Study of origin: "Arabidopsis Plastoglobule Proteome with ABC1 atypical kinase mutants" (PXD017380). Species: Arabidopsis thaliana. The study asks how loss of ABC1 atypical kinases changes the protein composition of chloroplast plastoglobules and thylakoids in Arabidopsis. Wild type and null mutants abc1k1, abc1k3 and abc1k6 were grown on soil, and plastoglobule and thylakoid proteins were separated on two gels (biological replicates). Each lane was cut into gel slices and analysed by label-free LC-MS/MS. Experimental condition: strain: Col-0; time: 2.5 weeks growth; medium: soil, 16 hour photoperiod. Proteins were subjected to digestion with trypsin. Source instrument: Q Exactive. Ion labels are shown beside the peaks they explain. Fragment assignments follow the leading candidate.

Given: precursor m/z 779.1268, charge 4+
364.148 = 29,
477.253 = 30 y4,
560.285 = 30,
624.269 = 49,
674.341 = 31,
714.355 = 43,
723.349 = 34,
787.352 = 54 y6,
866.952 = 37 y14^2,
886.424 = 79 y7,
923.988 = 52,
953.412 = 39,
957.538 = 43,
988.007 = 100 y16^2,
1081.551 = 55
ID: M[+15.9949]AEYAEELWELLKKDNTFVYM[+15.9949]C[+57.0215]GLK
Confidence: 60%
Also possible: other (40%)
Measured neutral mass: 3112.478 Da